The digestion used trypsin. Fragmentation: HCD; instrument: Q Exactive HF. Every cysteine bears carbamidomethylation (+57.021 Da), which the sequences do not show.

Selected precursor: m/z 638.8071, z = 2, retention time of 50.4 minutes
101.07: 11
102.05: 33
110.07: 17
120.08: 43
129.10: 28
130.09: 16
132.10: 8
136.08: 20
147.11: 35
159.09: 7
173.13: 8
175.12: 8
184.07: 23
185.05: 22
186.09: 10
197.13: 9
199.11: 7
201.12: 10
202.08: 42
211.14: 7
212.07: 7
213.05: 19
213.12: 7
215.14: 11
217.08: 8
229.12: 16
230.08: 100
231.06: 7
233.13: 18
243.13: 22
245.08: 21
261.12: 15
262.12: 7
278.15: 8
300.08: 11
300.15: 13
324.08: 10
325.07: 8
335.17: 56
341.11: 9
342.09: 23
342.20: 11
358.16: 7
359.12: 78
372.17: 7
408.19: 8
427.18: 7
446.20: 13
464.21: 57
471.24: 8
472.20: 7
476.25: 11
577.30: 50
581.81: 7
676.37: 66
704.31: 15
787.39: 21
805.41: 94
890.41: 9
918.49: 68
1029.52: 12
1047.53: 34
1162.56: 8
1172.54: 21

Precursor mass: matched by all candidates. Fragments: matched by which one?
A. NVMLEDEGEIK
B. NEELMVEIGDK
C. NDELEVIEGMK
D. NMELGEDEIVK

Option C.

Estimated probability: 0.99
Ion assignments: [(102.05, "immonium E"), (129.10, "y1-18"), (130.09, "y1-17"), (147.11, "y1"), (201.12, "int. EV-28"), (202.08, "a2"), (212.07, "b2-18"), (213.05, "b2-17"), (215.14, "int. EL-28"), (217.08, "int. DE-28"), (229.12, "int. EV"), (230.08, "b2"), (243.13, "int. EL"), (245.08, "int. DE"), (261.12, "y2-17"), (278.15, "y2"), (300.15, "int. IEG"), (335.17, "y3"), (341.11, "b3-18"), (342.09, "b3-17"), (342.20, "int. LEV"), (358.16, "int. DEL"), (359.12, "b3"), (372.17, "int. ELE"), (446.20, "y4-18"), (464.21, "y4"), (471.24, "int. ELEV"), (472.20, "b4"), (577.30, "y5"), (676.37, "y6"), (787.39, "y7-18"), (805.41, "y7"), (918.49, "y8"), (1029.52, "y9-18"), (1047.53, "y9"), (1162.56, "y10")]